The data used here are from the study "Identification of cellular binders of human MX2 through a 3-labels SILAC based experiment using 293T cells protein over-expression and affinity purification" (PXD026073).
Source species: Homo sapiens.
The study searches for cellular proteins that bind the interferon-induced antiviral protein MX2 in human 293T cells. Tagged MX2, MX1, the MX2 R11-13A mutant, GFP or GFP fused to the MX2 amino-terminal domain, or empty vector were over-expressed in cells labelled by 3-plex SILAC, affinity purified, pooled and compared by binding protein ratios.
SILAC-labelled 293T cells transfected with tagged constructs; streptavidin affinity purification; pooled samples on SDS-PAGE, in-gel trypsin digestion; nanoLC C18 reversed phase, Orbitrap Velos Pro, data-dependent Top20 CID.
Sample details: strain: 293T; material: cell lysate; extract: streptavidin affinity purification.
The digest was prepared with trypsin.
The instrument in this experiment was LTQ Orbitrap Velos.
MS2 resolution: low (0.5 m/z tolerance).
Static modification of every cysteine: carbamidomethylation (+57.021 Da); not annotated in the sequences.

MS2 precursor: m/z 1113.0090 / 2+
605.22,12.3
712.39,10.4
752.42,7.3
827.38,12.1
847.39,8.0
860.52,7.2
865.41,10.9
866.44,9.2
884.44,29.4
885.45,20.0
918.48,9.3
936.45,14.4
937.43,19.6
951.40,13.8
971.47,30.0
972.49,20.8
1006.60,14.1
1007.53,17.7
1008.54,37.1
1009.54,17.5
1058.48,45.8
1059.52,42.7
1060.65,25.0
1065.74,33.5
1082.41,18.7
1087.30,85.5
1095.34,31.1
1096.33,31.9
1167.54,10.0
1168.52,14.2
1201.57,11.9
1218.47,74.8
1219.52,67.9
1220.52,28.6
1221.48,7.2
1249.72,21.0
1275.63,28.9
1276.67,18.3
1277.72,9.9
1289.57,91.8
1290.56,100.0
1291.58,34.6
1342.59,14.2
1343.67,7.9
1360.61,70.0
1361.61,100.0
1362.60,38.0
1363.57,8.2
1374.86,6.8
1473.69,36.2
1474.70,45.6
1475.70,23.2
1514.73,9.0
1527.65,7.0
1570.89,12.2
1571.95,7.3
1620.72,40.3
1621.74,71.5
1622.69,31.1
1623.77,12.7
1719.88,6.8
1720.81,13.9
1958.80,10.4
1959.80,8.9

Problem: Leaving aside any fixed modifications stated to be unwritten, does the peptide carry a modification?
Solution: Yes, this peptide carries a heavy SILAC label on K21.

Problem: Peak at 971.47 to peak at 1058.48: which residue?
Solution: Spacing 87.01 -> serine (S), residue mass 87.03.

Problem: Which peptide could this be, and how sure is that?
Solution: FDDGAVFLAACSSGDTDEVLK(+8), 99%

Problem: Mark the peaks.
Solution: y(6) at 712.39; y(7) at 827.38; y(8) at 884.44; y(9) at 971.47; y(10) at 1058.48; y(11) at 1218.47; y(12) at 1289.57; y(13) at 1360.61; y(14) at 1473.69; y(15) at 1620.72; y(16) at 1719.88; y(16)++ at 860.52; b(6) at 605.22; b(7) at 752.42; b(8) at 865.41; b(9) at 936.45; b(10) at 1007.53; b(11) at 1167.54; y(11)-NH3 at 1201.57; y(13)-H2O at 1342.59; b(8)-H2O at 847.39; b(9)-H2O at 918.48; y(8) M+1 at 885.45; y(9) M+1 at 972.49; y(11) M+1 at 1219.52

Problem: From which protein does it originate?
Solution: Protein phosphatase 1 regulatory subunit 12A (PPP1R12A, O14974), residues 38 to 58.

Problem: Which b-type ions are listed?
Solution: b6, b7, b8, b9, b10 and b11.

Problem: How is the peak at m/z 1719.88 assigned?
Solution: For m/z 1719.88, the assignment is y(16): the last 16 residues (VFLAACSSGDTDEVLK), charge 1+.

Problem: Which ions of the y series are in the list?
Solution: y6, y7, y8, y9, y10, y11, y12, y13, y14, y15 and y16.